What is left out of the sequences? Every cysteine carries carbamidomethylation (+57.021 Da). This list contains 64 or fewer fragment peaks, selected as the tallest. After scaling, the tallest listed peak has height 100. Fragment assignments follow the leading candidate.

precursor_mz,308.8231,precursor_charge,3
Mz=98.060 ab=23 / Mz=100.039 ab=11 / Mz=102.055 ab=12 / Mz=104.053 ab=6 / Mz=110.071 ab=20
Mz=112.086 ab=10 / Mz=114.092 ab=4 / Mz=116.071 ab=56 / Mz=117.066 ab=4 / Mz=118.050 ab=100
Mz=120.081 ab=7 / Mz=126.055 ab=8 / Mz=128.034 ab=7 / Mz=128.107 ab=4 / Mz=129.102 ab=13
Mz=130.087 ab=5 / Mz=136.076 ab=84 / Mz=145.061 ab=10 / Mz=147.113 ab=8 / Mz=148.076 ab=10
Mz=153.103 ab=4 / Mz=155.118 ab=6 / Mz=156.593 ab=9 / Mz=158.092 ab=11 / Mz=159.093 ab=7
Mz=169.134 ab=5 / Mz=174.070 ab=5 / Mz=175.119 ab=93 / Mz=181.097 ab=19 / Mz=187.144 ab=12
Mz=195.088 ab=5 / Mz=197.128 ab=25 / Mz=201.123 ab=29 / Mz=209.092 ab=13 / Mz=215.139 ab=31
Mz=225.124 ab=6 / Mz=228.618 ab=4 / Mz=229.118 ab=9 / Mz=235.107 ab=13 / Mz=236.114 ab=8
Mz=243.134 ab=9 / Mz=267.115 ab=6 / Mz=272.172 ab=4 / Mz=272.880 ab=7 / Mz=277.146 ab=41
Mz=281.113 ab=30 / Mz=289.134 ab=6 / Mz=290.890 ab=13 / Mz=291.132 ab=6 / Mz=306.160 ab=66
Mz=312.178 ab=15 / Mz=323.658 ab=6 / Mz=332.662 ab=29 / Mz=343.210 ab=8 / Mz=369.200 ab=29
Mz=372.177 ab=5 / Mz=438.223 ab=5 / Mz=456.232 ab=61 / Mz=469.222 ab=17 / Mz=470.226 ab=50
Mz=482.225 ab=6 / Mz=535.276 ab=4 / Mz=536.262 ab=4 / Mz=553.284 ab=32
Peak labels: 102.055 [Imm-E] | 110.071 [Imm-H] | 112.086 [Imm-R-17] | 116.071 [a1] | 117.066 [internal SG-28] | 145.061 [internal SG] | 156.593 [y2^2] | 158.092 [y1-17] | 175.119 [y1] | 195.088 [internal GH] | 201.123 [internal VE-28] | 215.139 [a2] | 225.124 [b2-18] | 228.618 [y4^2] | 229.118 [internal VE] | 243.134 [b2] | 277.146 [y5^2] | 312.178 [y2] | 332.662 [y6-18^2] | 369.200 [y3] | 372.177 [b3] | 438.223 [y4-18] | 456.232 [y4] | 535.276 [y5-18] | 536.262 [y5-17] | 553.284 [y5]
Call: [Acetyl]-TVEPSGHR (85%); or something else (15%)
Mods: acetylation on the N-terminus; Bond coverage: 6 of 7; Measured neutral mass: 923.447 Da; Stretches of unproven order: T1-V2

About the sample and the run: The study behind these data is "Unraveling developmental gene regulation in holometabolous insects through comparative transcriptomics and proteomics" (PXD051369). Sample organism: Bombyx mori. Conditions of this sample: material: whole animal; time: egg, freshly laid (white); stage: egg. Enzyme: trypsin. How were the spectra acquired? On Orbitrap Exploris 480, using HCD.